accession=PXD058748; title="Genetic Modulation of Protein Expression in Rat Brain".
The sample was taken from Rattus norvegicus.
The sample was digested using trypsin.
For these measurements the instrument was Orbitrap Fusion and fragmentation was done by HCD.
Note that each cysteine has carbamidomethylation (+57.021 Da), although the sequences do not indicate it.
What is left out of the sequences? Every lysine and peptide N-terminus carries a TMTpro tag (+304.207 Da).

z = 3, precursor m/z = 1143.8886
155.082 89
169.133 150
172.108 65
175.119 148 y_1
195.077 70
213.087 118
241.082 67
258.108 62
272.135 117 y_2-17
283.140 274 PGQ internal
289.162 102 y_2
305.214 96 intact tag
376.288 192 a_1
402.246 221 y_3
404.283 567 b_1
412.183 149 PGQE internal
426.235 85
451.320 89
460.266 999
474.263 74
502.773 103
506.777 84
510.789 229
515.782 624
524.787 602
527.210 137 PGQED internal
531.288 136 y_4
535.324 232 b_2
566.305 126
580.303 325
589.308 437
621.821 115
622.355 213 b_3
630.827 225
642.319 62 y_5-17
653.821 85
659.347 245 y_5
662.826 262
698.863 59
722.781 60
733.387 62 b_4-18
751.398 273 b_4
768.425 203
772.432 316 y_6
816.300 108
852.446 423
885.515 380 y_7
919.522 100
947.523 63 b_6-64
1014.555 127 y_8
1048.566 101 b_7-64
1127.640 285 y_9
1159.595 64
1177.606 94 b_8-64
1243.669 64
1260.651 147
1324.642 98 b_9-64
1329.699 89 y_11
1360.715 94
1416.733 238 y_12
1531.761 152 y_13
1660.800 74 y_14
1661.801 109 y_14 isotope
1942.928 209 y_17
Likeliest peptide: VMSEM(ox)LTEM(ox)VPGQEDSSDLELLQELNR
Match probability: 99%
Mods: oxidation on M5 and oxidation on M9
Elemental formula: C136[13C]7H238N34[15N]2O54S3
Monoisotopic mass: 3428.6322 Da
Matched intensity: 46%
Observed mass: 3428.644 Da